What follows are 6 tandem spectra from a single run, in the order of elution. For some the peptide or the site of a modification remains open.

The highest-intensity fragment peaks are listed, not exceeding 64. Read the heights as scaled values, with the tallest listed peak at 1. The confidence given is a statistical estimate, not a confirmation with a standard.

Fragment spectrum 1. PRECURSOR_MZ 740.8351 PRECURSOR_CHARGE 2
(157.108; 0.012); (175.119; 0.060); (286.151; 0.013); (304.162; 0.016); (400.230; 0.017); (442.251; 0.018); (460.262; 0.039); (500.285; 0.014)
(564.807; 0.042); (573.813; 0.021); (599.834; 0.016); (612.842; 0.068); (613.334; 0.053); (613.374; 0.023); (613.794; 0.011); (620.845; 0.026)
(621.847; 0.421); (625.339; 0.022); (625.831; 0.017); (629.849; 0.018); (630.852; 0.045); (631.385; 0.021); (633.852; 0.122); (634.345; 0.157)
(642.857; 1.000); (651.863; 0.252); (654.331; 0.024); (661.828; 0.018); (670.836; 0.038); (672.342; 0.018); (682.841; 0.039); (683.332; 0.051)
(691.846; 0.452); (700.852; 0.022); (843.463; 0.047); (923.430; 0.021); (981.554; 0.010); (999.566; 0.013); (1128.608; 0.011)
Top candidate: [TMTpro]-S[Phospho]RT[Phospho]PDRER (0.99)
Mass error: -0.0 ppm
Bonds covered: 4 of 7
Species: Homo sapiens
Annotation:
(157.108; 0.012) (y1-H2O); (175.119; 0.060) (y1); (286.151; 0.013) (y2-H2O); (304.162; 0.016) (y2); (400.230; 0.017) (?); (442.251; 0.018) (y3-H2O); (460.262; 0.039) (y3); (500.285; 0.014) (?)
(564.807; 0.042) (?); (573.813; 0.021) (?); (599.834; 0.016) (?); (612.842; 0.068) (?); (613.334; 0.053) (?); (613.374; 0.023) (?); (613.794; 0.011) (?); (620.845; 0.026) (?)
(621.847; 0.421) (?); (625.339; 0.022) (?); (625.831; 0.017) (?); (629.849; 0.018) (?); (630.852; 0.045) (?); (631.385; 0.021) (?); (633.852; 0.122) (?); (634.345; 0.157) (?)
(642.857; 1.000) (?); (651.863; 0.252) (?); (654.331; 0.024) (y5-H2O); (661.828; 0.018) (?); (670.836; 0.038) (?); (672.342; 0.018) (y5); (682.841; 0.039) (?); (683.332; 0.051) (?)
(691.846; 0.452) (p-H3PO4²⁺); (700.852; 0.022) (?); (843.463; 0.047) (?); (923.430; 0.021) (b5-H3PO4); (981.554; 0.010) (?); (999.566; 0.013) (?); (1128.608; 0.011) (?)

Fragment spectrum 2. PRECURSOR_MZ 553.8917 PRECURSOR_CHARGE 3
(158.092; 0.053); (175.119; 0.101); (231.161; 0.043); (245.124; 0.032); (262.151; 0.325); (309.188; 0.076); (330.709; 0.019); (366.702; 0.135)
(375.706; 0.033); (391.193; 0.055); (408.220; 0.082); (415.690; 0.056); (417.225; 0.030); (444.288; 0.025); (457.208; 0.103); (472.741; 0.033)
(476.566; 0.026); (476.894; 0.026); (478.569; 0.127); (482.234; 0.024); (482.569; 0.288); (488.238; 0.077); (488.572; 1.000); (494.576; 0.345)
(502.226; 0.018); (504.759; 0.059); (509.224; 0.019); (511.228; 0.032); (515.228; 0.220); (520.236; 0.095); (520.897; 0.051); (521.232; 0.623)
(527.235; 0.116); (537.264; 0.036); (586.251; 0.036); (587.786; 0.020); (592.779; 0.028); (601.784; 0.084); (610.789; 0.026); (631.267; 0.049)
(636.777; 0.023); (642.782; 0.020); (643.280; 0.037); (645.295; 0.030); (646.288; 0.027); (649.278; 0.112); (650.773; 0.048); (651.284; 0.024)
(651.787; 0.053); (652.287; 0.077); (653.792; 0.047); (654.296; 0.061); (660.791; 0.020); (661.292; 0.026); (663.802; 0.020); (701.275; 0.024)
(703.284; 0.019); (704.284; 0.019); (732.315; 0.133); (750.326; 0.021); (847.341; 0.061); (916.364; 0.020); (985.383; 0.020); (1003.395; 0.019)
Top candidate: [TMTpro]-RSS[Phospho]DT[Phospho]EEESR (0.65); alternatively [TMTpro]-RS[Phospho]SDT[Phospho]EEESR (0.30)
Localization is not certain.
Species: Homo sapiens
Annotation (top candidate):
(158.092; 0.053) (y1-NH3); (175.119; 0.101) (y1); (231.161; 0.043) (b1²⁺); (245.124; 0.032) (y2-NH3); (262.151; 0.325) (y2); (309.188; 0.076) (b3-H3PO4²⁺); (330.709; 0.019) (?); (366.702; 0.135) (b4-H3PO4²⁺)
(375.706; 0.033) (?); (391.193; 0.055) (y3); (408.220; 0.082) (?); (415.690; 0.056) (b4²⁺); (417.225; 0.030) (?); (444.288; 0.025) (?); (457.208; 0.103) (b5-H3PO4²⁺); (472.741; 0.033) (?)
(476.566; 0.026) (?); (476.894; 0.026) (?); (478.569; 0.127) (?); (482.234; 0.024) (?); (482.569; 0.288) (?); (488.238; 0.077) (?); (488.572; 1.000) (?); (494.576; 0.345) (?)
(502.226; 0.018) (y4-H2O); (504.759; 0.059) (?); (509.224; 0.019) (?); (511.228; 0.032) (?); (515.228; 0.220) (?); (520.236; 0.095) (y4); (520.897; 0.051) (?); (521.232; 0.623) (p-H3PO4³⁺)
(527.235; 0.116) (?); (537.264; 0.036) (?); (586.251; 0.036) (b7-H3PO4²⁺); (587.786; 0.020) (?); (592.779; 0.028) (?); (601.784; 0.084) (?); (610.789; 0.026) (?); (631.267; 0.049) (y5-H2O)
(636.777; 0.023) (?); (642.782; 0.020) (?); (643.280; 0.037) (?); (645.295; 0.030) (?); (646.288; 0.027) (?); (649.278; 0.112) (y5); (650.773; 0.048) (b8-H3PO4²⁺); (651.284; 0.024) (?)
(651.787; 0.053) (?); (652.287; 0.077) (?); (653.792; 0.047) (?); (654.296; 0.061) (?); (660.791; 0.020) (?); (661.292; 0.026) (?); (663.802; 0.020) (?); (701.275; 0.024) (?)
(703.284; 0.019) (?); (704.284; 0.019) (?); (732.315; 0.133) (y6-H3PO4); (750.326; 0.021) (?); (847.341; 0.061) (y7-H3PO4); (916.364; 0.020) (?); (985.383; 0.020) (?); (1003.395; 0.019) (?)

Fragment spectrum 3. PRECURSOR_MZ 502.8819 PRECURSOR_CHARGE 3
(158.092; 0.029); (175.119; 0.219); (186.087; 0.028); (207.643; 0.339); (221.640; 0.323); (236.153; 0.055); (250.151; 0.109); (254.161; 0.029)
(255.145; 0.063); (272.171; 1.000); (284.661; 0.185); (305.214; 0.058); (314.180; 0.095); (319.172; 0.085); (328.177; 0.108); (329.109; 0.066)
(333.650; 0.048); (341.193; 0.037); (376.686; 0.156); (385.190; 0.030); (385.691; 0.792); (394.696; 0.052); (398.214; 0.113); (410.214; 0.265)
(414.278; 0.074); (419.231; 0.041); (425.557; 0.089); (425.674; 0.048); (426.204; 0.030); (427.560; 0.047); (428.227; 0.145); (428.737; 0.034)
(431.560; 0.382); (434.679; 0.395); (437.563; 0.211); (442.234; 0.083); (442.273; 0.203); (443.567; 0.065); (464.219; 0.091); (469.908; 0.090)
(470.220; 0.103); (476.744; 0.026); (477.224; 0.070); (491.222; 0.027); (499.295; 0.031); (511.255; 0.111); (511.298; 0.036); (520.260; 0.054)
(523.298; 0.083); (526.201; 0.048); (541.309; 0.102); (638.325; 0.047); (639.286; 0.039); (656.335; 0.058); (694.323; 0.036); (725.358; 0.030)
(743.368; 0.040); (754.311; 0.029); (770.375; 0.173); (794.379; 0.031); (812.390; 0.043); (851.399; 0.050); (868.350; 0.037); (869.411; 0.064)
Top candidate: [TMTpro]-HGS[Phospho]SDISS[Phospho]PR (0.98)
Mass error: +0.1 ppm
Bonds covered: 8 of 9
Species: Homo sapiens
Annotation:
(158.092; 0.029) (y1-NH3); (175.119; 0.219) (y1); (186.087; 0.028) (?); (207.643; 0.339) (?); (221.640; 0.323) (b1²⁺); (236.153; 0.055) (?); (250.151; 0.109) (b2²⁺); (254.161; 0.029) (y2-H2O)
(255.145; 0.063) (y2-NH3); (272.171; 1.000) (y2); (284.661; 0.185) (b3-H3PO4²⁺); (305.214; 0.058) (intact tag); (314.180; 0.095) (?); (319.172; 0.085) (?); (328.177; 0.108) (b4-H3PO4²⁺); (329.109; 0.066) (?)
(333.650; 0.048) (b3²⁺); (341.193; 0.037) (y3-H3PO4); (376.686; 0.156) (?); (385.190; 0.030) (?); (385.691; 0.792) (b5-H3PO4²⁺); (394.696; 0.052) (?); (398.214; 0.113) (?); (410.214; 0.265) (?)
(414.278; 0.074) (a1); (419.231; 0.041) (?); (425.557; 0.089) (?); (425.674; 0.048) (b5-H2O²⁺); (426.204; 0.030) (?); (427.560; 0.047) (?); (428.227; 0.145) (y4-H3PO4); (428.737; 0.034) (?)
(431.560; 0.382) (?); (434.679; 0.395) (b5²⁺); (437.563; 0.211) (?); (442.234; 0.083) (b6-H3PO4²⁺); (442.273; 0.203) (b1); (443.567; 0.065) (?); (464.219; 0.091) (?); (469.908; 0.090) (?)
(470.220; 0.103) (p-H3PO4³⁺); (476.744; 0.026) (?); (477.224; 0.070) (?); (491.222; 0.027) (b6²⁺); (499.295; 0.031) (b2); (511.255; 0.111) (?); (511.298; 0.036) (?); (520.260; 0.054) (?)
(523.298; 0.083) (?); (526.201; 0.048) (y4); (541.309; 0.102) (y5-H3PO4); (638.325; 0.047) (?); (639.286; 0.039) (y5); (656.335; 0.058) (y6-H3PO4); (694.323; 0.036) (?); (725.358; 0.030) (?)
(743.368; 0.040) (y7-H3PO4); (754.311; 0.029) (y6); (770.375; 0.173) (b5-H3PO4); (794.379; 0.031) (?); (812.390; 0.043) (?); (851.399; 0.050) (?); (868.350; 0.037) (b5); (869.411; 0.064) (?)

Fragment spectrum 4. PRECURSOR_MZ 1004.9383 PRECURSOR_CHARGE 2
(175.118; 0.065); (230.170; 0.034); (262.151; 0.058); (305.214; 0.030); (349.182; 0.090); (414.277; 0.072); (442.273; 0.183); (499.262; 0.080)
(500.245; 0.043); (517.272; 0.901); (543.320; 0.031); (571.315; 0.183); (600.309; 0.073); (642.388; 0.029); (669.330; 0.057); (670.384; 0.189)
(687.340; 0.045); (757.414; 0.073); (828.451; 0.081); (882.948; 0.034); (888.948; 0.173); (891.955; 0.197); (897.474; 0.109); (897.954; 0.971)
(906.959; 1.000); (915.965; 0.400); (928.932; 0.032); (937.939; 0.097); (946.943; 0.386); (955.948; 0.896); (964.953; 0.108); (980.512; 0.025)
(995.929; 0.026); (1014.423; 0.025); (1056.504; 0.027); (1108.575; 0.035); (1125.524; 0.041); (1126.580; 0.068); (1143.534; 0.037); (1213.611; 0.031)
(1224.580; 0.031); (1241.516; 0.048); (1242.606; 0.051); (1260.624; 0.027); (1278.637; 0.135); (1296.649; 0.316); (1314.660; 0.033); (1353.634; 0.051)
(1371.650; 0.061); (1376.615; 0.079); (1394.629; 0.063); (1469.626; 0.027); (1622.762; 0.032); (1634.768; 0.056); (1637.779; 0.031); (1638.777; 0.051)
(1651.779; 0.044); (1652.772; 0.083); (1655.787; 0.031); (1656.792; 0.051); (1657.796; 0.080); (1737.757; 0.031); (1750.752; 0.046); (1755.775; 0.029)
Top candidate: [TMTpro]-HEVSAS[Phospho]TQST[Phospho]PASSR (0.95)
Mass error: -0.2 ppm
Bonds covered: 10 of 14
Species: Homo sapiens
Annotation:
(175.118; 0.065) (y1); (230.170; 0.034) (?); (262.151; 0.058) (y2); (305.214; 0.030) (intact tag); (349.182; 0.090) (y3); (414.277; 0.072) (a1); (442.273; 0.183) (b1); (499.262; 0.080) (y5-H2O)
(500.245; 0.043) (y5-NH3); (517.272; 0.901) (y5); (543.320; 0.031) (a2); (571.315; 0.183) (b2); (600.309; 0.073) (y6-H3PO4); (642.388; 0.029) (a3); (669.330; 0.057) (?); (670.384; 0.189) (b3)
(687.340; 0.045) (y7-H3PO4); (757.414; 0.073) (b4); (828.451; 0.081) (b5); (882.948; 0.034) (?); (888.948; 0.173) (?); (891.955; 0.197) (?); (897.474; 0.109) (b6-H3PO4); (897.954; 0.971) (?)
(906.959; 1.000) (?); (915.965; 0.400) (?); (928.932; 0.032) (?); (937.939; 0.097) (?); (946.943; 0.386) (?); (955.948; 0.896) (p-H3PO4²⁺); (964.953; 0.108) (?); (980.512; 0.025) (?)
(995.929; 0.026) (p-H2O²⁺); (1014.423; 0.025) (y9); (1056.504; 0.027) (?); (1108.575; 0.035) (?); (1125.524; 0.041) (?); (1126.580; 0.068) (b8-H3PO4); (1143.534; 0.037) (?); (1213.611; 0.031) (b9-H3PO4)
(1224.580; 0.031) (?); (1241.516; 0.048) (y12-H3PO4); (1242.606; 0.051) (?); (1260.624; 0.027) (?); (1278.637; 0.135) (?); (1296.649; 0.316) (?); (1314.660; 0.033) (?); (1353.634; 0.051) (?)
(1371.650; 0.061) (?); (1376.615; 0.079) (?); (1394.629; 0.063) (b10-H3PO4); (1469.626; 0.027) (y14-H3PO4); (1622.762; 0.032) (?); (1634.768; 0.056) (?); (1637.779; 0.031) (?); (1638.777; 0.051) (?)
(1651.779; 0.044) (?); (1652.772; 0.083) (?); (1655.787; 0.031) (?); (1656.792; 0.051) (?); (1657.796; 0.080) (?); (1737.757; 0.031) (?); (1750.752; 0.046) (?); (1755.775; 0.029) (?)

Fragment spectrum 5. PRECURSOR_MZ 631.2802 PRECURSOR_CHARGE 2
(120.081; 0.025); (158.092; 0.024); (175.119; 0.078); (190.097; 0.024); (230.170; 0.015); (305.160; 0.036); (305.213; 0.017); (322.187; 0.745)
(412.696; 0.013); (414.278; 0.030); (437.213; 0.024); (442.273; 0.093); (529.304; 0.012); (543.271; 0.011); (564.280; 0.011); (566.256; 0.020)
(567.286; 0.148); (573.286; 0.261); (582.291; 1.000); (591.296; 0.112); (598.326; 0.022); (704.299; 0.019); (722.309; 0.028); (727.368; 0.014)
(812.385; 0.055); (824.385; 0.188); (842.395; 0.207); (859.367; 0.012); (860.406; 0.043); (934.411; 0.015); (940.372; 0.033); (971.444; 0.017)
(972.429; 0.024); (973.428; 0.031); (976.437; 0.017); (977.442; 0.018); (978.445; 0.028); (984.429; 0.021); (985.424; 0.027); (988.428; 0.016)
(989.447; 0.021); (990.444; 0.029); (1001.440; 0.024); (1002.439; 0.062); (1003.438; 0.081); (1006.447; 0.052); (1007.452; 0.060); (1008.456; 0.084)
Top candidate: [TMTpro]-HSS[Phospho]EDFR (0.95)
Mass error: -0.2 ppm
Bonds covered: 6 of 6
Species: Homo sapiens
Annotation:
(120.081; 0.025) (imm(F)); (158.092; 0.024) (y1-NH3); (175.119; 0.078) (y1); (190.097; 0.024) (?); (230.170; 0.015) (?); (305.160; 0.036) (y2-NH3); (305.213; 0.017) (intact tag); (322.187; 0.745) (y2)
(412.696; 0.013) (?); (414.278; 0.030) (a1); (437.213; 0.024) (y3); (442.273; 0.093) (b1); (529.304; 0.012) (b2); (543.271; 0.011) (?); (564.280; 0.011) (?); (566.256; 0.020) (y4)
(567.286; 0.148) (?); (573.286; 0.261) (?); (582.291; 1.000) (p-H3PO4²⁺); (591.296; 0.112) (?); (598.326; 0.022) (b3-H3PO4); (704.299; 0.019) (?); (722.309; 0.028) (y6-H3PO4); (727.368; 0.014) (b4-H3PO4)
(812.385; 0.055) (?); (824.385; 0.188) (?); (842.395; 0.207) (b5-H3PO4); (859.367; 0.012) (?); (860.406; 0.043) (?); (934.411; 0.015) (?); (940.372; 0.033) (b5); (971.444; 0.017) (?)
(972.429; 0.024) (?); (973.428; 0.031) (?); (976.437; 0.017) (?); (977.442; 0.018) (?); (978.445; 0.028) (?); (984.429; 0.021) (?); (985.424; 0.027) (?); (988.428; 0.016) (?)
(989.447; 0.021) (?); (990.444; 0.029) (?); (1001.440; 0.024) (?); (1002.439; 0.062) (?); (1003.438; 0.081) (?); (1006.447; 0.052) (?); (1007.452; 0.060) (?); (1008.456; 0.084) (?)

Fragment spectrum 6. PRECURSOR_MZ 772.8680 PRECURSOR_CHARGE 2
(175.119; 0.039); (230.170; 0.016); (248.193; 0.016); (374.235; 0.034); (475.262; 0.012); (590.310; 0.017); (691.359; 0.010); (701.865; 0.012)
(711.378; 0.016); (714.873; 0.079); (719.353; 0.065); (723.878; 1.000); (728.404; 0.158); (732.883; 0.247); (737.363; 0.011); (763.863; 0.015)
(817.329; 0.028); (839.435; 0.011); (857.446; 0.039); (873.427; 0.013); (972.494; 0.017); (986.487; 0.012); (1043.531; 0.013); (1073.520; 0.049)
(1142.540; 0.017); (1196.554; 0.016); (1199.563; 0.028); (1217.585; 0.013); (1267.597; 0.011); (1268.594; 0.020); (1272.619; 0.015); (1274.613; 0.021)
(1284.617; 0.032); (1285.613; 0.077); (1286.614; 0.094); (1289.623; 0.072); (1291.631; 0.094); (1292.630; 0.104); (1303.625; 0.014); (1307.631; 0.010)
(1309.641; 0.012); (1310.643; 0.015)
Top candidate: [TMTpro]-S[Phospho]SEEPGVATQR (0.99)
Mass error: +0.7 ppm
Bonds covered: 6 of 10
Species: Homo sapiens
Annotation:
(175.119; 0.039) (y1); (230.170; 0.016) (?); (248.193; 0.016) (?); (374.235; 0.034) (?); (475.262; 0.012) (y4); (590.310; 0.017) (b3-H3PO4); (691.359; 0.010) (?); (701.865; 0.012) (?)
(711.378; 0.016) (y7-NH3); (714.873; 0.079) (?); (719.353; 0.065) (b4-H3PO4); (723.878; 1.000) (p-H3PO4²⁺); (728.404; 0.158) (y7); (732.883; 0.247) (?); (737.363; 0.011) (?); (763.863; 0.015) (p-H2O²⁺)
(817.329; 0.028) (b4); (839.435; 0.011) (y8-H2O); (857.446; 0.039) (y8); (873.427; 0.013) (b6-H3PO4); (972.494; 0.017) (b7-H3PO4); (986.487; 0.012) (y9); (1043.531; 0.013) (b8-H3PO4); (1073.520; 0.049) (y10)
(1142.540; 0.017) (?); (1196.554; 0.016) (?); (1199.563; 0.028) (?); (1217.585; 0.013) (?); (1267.597; 0.011) (?); (1268.594; 0.020) (?); (1272.619; 0.015) (?); (1274.613; 0.021) (?)
(1284.617; 0.032) (?); (1285.613; 0.077) (?); (1286.614; 0.094) (?); (1289.623; 0.072) (?); (1291.631; 0.094) (?); (1292.630; 0.104) (?); (1303.625; 0.014) (?); (1307.631; 0.010) (?)
(1309.641; 0.012) (?); (1310.643; 0.015) (?)

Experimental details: The specimen is from Homo sapiens. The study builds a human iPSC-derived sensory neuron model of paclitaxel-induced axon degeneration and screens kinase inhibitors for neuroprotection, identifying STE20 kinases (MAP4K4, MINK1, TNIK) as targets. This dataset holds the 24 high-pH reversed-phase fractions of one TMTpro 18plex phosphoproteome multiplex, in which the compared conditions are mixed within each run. Protein cleavage by trypsin. Fragmentation by HCD; spectra measured on Orbitrap Ascend.